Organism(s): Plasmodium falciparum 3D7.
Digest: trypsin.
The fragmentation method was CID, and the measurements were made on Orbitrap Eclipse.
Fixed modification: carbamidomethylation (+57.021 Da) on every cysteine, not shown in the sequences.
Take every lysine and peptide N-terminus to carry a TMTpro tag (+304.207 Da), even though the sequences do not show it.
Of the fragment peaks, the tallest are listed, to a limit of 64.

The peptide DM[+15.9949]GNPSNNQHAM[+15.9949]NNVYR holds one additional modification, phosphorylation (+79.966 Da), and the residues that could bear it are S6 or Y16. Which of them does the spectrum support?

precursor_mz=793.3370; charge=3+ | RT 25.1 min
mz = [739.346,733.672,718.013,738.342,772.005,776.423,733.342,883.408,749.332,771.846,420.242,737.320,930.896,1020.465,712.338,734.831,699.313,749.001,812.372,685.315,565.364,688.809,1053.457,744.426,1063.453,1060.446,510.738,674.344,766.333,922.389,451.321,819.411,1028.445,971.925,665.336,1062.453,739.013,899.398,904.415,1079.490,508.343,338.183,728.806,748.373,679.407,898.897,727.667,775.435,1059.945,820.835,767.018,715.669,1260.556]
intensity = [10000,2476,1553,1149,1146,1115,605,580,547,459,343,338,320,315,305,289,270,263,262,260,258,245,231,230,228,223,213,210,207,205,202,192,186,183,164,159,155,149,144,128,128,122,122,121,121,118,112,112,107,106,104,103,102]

S6 is the modified position, so the peptide reads DM[+15.9949]GNPS[+79.9663]NNQHAM[+15.9949]NNVYR. Putting the modification on S6 matches y6 at 812.372, y7 at 883.408 and y8 at 1020.465; putting it on Y16 does not.

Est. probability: 0.99
Identified fragments: 338.183 is y2, 420.242 is b1, 510.738 is y8++, 665.336 is y5, 674.344 is b4-CH4SO, 688.809 is y11++, 699.313 is b10-H3PO4++, 734.831 is b11-H3PO4++, 738.342 is b4, 748.373 is y6-CH4SO, 771.846 is y13-H3PO4++, 772.005 is p-CH4SO+++, 812.372 is y6, 819.411 is y7-CH4SO, 820.835 is y13++, 883.408 is y7, 904.415 is b6-H3PO4, 922.389 is b14-H3PO4++, 930.896 is y16-H3PO4++, 971.925 is b15-H3PO4++, 1020.465 is y8, 1053.457 is b16-H3PO4++, 1260.556 is b9-H3PO4